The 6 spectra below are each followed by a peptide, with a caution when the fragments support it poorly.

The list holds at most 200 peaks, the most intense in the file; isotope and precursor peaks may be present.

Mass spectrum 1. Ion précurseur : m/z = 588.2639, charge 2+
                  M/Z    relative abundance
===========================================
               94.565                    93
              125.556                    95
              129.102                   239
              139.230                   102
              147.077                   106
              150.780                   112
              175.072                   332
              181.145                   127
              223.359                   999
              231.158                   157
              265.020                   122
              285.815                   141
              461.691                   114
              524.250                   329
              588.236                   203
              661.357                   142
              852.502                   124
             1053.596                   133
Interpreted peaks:
mz,ion
129.10,y1-H2O+
Interpretation: KYKC[Carbamidomethyl]SDC[Carbamidomethyl]SK
Posterior probability: 60%
Competing matches: none close

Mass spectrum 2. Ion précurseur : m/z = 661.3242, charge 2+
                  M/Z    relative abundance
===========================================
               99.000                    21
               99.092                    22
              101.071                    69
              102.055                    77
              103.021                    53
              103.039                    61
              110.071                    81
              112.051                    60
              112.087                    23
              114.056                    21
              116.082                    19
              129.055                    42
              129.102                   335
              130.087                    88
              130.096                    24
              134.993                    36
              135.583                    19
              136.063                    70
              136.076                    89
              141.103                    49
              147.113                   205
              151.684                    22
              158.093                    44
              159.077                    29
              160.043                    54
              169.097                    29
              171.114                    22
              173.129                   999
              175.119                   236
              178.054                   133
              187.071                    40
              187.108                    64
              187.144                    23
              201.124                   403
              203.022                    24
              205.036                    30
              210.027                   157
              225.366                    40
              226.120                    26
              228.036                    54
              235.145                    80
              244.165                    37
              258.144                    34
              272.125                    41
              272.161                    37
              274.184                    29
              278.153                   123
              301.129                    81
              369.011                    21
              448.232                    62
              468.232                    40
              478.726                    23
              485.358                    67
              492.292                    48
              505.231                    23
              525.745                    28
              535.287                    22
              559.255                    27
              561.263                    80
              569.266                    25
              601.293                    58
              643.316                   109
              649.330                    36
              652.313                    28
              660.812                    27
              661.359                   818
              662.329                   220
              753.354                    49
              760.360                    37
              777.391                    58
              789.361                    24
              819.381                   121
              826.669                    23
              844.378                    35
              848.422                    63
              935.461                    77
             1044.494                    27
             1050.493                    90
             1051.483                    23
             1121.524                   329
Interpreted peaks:
mz,ion
147.11,y1+
278.15,y2+
535.29,y4+
649.33,y5+
777.39,y6+
848.42,y7+
935.46,y8+
468.23,y8++
1050.49,y9+
525.75,y9++
1121.52,y10+
561.26,y10++
201.12,b2+
272.16,b3+
1044.49,b10+
129.10,y1-H2O+
130.09,y1-NH3+
760.36,y6-NH3+
173.13,a2+
244.17,a3+
652.31,p-H2O++
159.08,internal-SA
187.07,internal-AD
258.14,internal-KE
101.07,Q immonium
102.06,E immonium
Interpretation: SIADSAQNKEMK
Posterior probability: 99%
Competing matches: none close
Theoretical neutral mass: 1320.6344 Da
Residues whose order the peaks leave open: S1-I2, K9-E10

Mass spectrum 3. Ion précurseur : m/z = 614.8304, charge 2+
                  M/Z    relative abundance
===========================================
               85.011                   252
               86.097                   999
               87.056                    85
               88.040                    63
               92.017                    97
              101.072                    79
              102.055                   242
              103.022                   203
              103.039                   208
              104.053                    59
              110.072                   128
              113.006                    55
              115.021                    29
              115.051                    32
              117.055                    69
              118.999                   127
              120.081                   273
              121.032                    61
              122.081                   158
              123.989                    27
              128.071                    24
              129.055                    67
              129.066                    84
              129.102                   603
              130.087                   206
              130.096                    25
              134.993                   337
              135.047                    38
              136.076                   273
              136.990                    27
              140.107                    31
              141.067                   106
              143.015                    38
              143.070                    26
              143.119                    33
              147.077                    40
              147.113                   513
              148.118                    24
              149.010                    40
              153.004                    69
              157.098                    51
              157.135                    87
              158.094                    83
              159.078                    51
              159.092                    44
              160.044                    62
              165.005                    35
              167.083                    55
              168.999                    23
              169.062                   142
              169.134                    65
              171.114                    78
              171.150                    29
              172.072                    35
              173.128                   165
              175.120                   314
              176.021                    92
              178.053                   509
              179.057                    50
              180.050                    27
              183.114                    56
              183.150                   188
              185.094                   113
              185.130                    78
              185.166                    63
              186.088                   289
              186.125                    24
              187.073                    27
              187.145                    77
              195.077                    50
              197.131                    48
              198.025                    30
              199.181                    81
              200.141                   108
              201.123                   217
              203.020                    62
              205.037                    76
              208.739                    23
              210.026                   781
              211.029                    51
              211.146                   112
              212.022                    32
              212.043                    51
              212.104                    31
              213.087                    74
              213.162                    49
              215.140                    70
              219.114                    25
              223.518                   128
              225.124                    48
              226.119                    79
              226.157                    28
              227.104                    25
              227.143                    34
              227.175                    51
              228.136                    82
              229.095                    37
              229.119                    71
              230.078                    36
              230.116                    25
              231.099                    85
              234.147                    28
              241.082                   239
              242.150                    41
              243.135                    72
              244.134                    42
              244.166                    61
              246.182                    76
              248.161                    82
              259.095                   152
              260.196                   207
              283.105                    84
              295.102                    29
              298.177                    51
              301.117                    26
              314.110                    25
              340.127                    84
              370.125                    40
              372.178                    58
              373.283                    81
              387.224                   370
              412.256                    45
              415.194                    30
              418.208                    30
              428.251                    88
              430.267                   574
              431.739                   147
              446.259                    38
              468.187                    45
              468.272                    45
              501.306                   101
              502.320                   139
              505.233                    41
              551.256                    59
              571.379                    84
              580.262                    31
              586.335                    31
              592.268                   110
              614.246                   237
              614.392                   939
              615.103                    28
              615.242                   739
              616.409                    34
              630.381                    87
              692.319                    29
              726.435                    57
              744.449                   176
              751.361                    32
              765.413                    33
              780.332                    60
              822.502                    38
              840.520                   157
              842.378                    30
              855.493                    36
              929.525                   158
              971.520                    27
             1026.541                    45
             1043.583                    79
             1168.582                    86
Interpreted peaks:
mz,ion
147.11,y1+
260.20,y2+
373.28,y3+
502.32,y4+
744.45,y6+
929.53,y8+
1043.58,y9+
186.09,b2+
129.10,y1-H2O+
130.09,y1-NH3+
726.44,y6-H2O+
855.49,y7-NH3+
428.25,y7-NH3++
1026.54,y9-NH3+
169.06,b2-NH3+
283.11,b3-NH3+
340.13,b4-NH3+
468.19,b5-NH3+
158.09,a2+
372.18,internal-ELE
86.10,L/I immonium
87.06,N immonium
101.07,Q immonium
102.06,E immonium
148.12,y1+ iso1
Interpretation: ANNGQELEILK
Posterior probability: 99%
Competing matches: none close
Theoretical neutral mass: 1227.6459 Da
Residues whose order the peaks leave open: A1-N2, G4-Q5, E6-L7

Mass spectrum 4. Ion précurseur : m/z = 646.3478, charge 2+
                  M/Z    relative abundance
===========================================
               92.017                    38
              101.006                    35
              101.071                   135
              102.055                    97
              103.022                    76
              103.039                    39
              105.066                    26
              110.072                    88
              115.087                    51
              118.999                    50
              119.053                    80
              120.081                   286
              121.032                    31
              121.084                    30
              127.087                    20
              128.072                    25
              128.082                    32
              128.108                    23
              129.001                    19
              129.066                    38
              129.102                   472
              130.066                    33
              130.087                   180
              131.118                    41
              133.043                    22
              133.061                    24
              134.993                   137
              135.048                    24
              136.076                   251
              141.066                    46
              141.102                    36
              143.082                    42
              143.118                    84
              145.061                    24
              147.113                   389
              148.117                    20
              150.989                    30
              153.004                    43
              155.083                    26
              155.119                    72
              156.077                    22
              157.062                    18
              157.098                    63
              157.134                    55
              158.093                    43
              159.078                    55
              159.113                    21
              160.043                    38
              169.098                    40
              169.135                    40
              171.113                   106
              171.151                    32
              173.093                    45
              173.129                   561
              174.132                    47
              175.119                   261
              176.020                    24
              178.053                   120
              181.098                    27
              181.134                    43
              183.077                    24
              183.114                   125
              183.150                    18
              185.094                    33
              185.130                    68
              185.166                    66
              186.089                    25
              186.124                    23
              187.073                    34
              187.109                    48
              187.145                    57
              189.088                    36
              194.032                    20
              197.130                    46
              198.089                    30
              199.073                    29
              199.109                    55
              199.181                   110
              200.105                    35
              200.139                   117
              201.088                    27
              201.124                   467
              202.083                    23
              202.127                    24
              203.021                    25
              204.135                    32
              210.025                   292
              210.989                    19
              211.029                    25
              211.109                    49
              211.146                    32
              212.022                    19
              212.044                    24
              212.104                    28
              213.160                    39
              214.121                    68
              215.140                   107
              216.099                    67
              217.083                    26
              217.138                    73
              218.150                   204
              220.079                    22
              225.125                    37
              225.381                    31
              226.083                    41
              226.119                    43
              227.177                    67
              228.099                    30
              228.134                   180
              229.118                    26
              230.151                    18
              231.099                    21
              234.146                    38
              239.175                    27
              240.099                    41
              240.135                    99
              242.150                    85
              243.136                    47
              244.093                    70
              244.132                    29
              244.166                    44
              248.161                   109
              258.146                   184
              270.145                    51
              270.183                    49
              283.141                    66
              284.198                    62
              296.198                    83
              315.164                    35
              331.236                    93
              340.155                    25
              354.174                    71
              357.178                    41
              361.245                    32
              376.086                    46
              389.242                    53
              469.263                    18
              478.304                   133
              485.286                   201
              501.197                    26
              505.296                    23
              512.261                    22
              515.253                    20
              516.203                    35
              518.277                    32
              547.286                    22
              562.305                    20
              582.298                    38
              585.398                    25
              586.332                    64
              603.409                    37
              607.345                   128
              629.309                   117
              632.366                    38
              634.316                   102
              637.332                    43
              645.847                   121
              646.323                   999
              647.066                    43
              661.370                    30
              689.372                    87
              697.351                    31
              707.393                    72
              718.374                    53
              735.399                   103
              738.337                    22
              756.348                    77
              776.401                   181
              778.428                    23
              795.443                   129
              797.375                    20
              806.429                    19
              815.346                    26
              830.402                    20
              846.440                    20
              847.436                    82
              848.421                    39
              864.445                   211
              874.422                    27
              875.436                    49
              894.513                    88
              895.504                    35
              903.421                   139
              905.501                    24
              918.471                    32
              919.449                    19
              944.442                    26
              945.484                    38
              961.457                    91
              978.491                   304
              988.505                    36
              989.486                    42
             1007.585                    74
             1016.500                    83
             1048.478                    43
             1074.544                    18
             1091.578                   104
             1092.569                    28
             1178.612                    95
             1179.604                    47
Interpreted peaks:
mz,ion
147.11,y1+
218.15,y2+
331.24,y3+
478.30,y4+
607.35,y5+
735.40,y6+
864.45,y7+
978.49,y8+
1091.58,y9+
1178.61,y10+
201.12,b2+
961.46,b8+
1074.54,b9+
129.10,y1-H2O+
130.09,y1-NH3+
200.14,y2-H2O+
718.37,y6-NH3+
846.44,y7-H2O+
183.11,b2-H2O+
296.20,b3-H2O+
797.38,b7-NH3+
944.44,b8-NH3+
173.13,a2+
357.18,internal-LNE
501.20,internal-NEQE
101.07,Q immonium
102.06,E immonium
120.08,F immonium
121.08,F immonium iso1
148.12,y1+ iso1
174.13,a2+ iso1
202.13,b2+ iso1
Interpretation: LSLNEQEFLAK
Posterior probability: 99%
Competing matches: none close
Theoretical neutral mass: 1290.6820 Da
Residues whose order the peaks leave open: none

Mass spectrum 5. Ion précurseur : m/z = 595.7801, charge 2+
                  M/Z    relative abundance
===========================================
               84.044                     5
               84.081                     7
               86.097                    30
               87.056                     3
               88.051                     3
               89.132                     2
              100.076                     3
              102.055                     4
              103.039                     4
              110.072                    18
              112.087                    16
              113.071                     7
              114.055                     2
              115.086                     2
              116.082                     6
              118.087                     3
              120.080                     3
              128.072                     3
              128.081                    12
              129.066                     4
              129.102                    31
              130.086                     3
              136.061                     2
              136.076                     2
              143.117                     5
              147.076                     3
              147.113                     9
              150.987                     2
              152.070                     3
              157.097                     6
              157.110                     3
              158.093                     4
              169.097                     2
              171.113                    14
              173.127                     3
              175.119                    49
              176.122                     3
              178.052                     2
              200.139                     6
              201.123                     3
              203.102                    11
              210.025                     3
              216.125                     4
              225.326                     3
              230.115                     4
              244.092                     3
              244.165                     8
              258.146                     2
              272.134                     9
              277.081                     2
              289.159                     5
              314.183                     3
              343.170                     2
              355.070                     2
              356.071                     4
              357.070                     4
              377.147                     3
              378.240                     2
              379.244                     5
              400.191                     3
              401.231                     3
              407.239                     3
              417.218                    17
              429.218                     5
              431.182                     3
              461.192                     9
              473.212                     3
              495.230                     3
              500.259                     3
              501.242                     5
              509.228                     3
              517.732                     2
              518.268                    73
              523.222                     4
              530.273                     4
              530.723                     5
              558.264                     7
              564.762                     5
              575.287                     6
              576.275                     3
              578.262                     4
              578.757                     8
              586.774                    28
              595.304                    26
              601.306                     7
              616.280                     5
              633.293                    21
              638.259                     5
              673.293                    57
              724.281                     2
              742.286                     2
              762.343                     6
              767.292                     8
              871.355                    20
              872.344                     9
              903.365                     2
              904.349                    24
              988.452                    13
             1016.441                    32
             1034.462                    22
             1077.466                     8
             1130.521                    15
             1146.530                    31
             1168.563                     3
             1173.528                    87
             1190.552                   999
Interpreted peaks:
mz,ion
175.12,y1+
417.22,y5+
518.27,y6+
633.29,y7+
1034.46,y12+
517.73,y12++
558.26,b6+
673.29,b7+
473.21,b11++
1016.44,b12+
157.11,y1-H2O+
158.09,y1-NH3+
343.17,y4-NH3+
400.19,y5-NH3+
500.26,y6-H2O+
501.24,y6-NH3+
871.36,b10-NH3+
530.27,a6+
988.45,a12+
586.77,p-H2O++
1190.55,p+
112.09,R-NH3 immonium
176.12,y1+ iso1
Interpretation: RAGGTDDTGGGAR
Posterior probability: 90%
Competing matches: none close
Theoretical neutral mass: 1189.5436 Da
Residues whose order the peaks leave open: A2-D6

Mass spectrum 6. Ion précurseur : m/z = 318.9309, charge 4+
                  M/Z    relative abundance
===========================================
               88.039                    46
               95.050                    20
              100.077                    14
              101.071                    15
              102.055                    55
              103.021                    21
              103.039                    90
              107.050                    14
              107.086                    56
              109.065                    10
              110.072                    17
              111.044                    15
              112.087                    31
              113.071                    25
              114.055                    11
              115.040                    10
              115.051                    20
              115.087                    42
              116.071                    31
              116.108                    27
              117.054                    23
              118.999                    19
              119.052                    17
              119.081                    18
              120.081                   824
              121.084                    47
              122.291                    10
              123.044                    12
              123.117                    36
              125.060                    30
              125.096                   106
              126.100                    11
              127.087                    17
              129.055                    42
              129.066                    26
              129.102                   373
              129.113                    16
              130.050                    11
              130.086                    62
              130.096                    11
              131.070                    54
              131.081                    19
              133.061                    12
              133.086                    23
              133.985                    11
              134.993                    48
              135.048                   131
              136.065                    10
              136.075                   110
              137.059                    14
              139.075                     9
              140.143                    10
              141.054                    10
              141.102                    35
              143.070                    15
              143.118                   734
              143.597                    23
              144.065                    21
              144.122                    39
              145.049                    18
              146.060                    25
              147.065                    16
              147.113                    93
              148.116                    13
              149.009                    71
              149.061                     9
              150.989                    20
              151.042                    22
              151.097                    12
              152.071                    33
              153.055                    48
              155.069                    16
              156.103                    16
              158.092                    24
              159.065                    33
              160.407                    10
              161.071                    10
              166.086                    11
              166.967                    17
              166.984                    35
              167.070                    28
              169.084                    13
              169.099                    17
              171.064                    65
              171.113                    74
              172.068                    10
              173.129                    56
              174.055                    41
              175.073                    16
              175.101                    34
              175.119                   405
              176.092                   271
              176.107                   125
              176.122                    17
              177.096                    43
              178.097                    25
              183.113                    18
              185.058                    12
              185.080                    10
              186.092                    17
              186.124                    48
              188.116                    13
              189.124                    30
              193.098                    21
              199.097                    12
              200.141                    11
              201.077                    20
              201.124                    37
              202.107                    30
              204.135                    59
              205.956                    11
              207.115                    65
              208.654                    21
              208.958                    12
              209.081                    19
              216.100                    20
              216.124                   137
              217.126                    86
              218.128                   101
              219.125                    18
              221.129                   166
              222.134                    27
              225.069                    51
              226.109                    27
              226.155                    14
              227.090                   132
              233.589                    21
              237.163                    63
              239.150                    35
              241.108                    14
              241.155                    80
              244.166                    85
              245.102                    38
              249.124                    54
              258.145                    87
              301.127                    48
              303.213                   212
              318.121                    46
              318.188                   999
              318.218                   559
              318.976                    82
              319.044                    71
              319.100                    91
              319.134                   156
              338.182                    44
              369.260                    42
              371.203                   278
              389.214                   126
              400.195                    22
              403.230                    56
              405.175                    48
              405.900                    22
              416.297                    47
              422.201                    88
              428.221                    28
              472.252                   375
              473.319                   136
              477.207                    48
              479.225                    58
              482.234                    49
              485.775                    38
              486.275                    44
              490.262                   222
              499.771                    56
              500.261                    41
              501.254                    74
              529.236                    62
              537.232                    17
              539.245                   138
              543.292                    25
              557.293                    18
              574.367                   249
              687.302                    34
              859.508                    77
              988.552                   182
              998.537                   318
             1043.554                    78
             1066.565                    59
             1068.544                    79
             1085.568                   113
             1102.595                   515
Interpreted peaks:
mz,ion
175.12,y1+
303.21,y2+
416.30,y3+
208.65,y3++
473.32,y4+
237.16,y4++
574.37,y5+
859.51,y7+
988.55,y8+
1102.60,y9+
405.90,y10+++
171.11,b2+
158.09,y1-NH3+
143.60,y2-NH3++
200.14,y3-NH3++
485.78,y8-H2O++
1085.57,y9-NH3+
543.29,y9-NH3++
143.12,a2+
400.20,internal-NER
529.24,internal-NERE
102.06,E immonium
112.09,R-NH3 immonium
129.11,R immonium
144.12,a2+ iso1
176.12,y1+ iso1
486.28,y8-H2O++ iso1
Interpretation: GLNERETGIKR
Posterior probability: 99%
Competing matches: none close
Theoretical neutral mass: 1271.6946 Da
Residues whose order the peaks leave open: R5-E6

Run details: Species listed for the study: Chlamydomonas reinhardtii and Saccharomyces cerevisiae. The protease here was trypsin. Mass spectrometer used: Q Exactive HF. Processing: isotope clusters collapsed and converted to charge 1; other peaks left as measured.